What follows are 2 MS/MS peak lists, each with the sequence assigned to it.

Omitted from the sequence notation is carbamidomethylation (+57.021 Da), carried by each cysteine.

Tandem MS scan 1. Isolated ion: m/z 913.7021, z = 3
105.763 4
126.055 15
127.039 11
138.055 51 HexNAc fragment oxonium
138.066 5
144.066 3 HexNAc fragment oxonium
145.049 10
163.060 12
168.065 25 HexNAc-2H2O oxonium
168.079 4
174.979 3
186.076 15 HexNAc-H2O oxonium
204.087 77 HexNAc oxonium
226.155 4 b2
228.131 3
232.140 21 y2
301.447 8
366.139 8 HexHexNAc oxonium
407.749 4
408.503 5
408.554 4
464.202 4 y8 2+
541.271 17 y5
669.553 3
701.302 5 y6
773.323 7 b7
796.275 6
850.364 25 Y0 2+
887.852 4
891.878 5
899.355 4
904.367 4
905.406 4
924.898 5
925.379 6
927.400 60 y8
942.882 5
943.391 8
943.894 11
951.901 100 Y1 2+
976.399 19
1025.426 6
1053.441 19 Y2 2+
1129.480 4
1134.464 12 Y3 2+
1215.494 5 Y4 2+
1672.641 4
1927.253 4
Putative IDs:
1. KPCNASDPECPPDGR carrying about 1038 Da of N-glycan of unsettled composition, taking the precursor as the M+1 isotope peak	probable, 90%
Observed mass: 2738.084 Da

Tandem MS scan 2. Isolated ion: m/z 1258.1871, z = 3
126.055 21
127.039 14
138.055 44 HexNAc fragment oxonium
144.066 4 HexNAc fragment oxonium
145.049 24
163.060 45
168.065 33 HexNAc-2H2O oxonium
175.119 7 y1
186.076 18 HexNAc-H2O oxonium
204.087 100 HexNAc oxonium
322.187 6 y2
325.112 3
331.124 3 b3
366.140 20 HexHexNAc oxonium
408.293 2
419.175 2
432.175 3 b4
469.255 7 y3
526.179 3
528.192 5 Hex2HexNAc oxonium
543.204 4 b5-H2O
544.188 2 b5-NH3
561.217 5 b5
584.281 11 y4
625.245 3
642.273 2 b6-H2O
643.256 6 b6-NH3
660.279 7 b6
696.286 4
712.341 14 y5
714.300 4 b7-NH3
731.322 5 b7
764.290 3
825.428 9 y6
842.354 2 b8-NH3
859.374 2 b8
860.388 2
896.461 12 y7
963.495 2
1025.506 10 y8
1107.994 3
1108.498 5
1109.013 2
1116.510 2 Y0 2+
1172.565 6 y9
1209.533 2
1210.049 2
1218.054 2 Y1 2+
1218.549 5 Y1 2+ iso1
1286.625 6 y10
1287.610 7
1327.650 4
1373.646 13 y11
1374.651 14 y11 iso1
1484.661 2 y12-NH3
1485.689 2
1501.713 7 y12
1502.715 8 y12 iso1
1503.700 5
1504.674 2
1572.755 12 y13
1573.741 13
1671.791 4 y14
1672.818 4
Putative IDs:
1. TN(+1540.53)DTEVAQSNFEALQDFFR	probable, 90%
Modified residues: an N-glycan of composition HexNAc2Hex7 on N2
Calculated mass: 3771.5416 Da
Precursor error: -0.6 ppm
Bonds covered: 16 of 18
Observed mass: 3771.539 Da

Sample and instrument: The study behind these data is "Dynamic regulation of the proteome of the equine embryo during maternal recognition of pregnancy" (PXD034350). Species sampled: Equus caballus. Cleaved with trypsin. The instrument in this experiment was Q Exactive HF; ions were fragmented by HCD.